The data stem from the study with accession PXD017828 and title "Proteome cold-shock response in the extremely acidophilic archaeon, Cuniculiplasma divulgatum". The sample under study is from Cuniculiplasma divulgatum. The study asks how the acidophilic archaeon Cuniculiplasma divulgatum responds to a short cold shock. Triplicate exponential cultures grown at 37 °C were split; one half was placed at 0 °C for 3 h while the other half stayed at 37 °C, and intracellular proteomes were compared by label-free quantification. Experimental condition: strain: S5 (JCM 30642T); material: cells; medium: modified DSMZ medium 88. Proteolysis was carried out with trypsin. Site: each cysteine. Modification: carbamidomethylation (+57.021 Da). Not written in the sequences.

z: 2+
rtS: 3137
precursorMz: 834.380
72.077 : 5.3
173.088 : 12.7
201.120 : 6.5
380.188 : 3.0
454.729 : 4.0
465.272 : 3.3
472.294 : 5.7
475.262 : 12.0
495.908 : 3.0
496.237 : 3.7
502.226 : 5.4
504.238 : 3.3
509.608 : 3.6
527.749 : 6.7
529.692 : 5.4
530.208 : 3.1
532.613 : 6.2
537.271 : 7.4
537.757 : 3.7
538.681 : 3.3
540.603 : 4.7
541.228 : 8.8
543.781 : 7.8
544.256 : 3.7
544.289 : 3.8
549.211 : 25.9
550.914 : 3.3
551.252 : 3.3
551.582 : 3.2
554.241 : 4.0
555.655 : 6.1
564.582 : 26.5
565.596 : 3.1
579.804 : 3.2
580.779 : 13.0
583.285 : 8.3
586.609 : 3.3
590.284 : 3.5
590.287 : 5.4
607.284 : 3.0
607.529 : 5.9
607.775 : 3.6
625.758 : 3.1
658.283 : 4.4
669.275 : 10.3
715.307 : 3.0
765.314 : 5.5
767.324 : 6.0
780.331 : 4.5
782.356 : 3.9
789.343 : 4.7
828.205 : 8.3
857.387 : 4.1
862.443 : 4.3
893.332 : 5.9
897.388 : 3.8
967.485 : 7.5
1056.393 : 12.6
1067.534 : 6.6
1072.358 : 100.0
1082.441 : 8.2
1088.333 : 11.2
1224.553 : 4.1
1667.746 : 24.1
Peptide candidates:
1) IEHYDIDLDYDEK, probability 0.90
Chemical formula: C74H106N16O28; Bonds covered: 6 of 12; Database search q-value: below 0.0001
Ions assigned: 380.188 b3; 554.241 y4; 658.283 b5; 669.275 y5; 782.356 y6; 897.388 y7; 1667.746 p